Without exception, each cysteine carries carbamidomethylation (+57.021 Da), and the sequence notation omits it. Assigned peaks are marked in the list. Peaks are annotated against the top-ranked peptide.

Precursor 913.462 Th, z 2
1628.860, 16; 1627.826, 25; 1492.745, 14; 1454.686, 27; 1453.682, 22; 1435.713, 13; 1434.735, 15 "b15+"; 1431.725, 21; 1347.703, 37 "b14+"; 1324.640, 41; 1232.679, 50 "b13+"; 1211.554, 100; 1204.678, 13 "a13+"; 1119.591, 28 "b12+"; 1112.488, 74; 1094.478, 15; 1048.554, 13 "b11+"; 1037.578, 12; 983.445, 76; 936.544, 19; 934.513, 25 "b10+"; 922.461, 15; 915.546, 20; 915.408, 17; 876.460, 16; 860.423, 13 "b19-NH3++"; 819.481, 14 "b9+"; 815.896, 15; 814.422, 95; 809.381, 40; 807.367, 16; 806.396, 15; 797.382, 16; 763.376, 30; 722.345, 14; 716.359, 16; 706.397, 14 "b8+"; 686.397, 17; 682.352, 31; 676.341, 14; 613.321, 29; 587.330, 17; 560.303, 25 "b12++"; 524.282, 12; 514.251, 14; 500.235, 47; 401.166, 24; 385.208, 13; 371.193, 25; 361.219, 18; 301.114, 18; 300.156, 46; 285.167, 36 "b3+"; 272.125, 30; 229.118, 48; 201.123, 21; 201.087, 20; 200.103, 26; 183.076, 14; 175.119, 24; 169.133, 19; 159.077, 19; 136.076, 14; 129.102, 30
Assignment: GARPGPGLLDNAIDSGSSAA
Estimated probability: 90%
Bonds covered: 9 of 19
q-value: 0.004
Observed mass: 1824.909 Da
Termini: one end was not made by the enzyme

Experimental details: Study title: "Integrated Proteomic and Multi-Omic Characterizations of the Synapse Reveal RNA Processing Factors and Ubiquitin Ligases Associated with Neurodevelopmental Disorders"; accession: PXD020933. The study's record names Homo sapiens and Mus musculus. Recorded for this sample: strain: hiPSC-derived induced neurons; material: induced neurons; time: 3 weeks; extract: postsynaptic density fraction. Protein cleavage by trypsin. Which instrument and fragmentation? Q Exactive and HCD.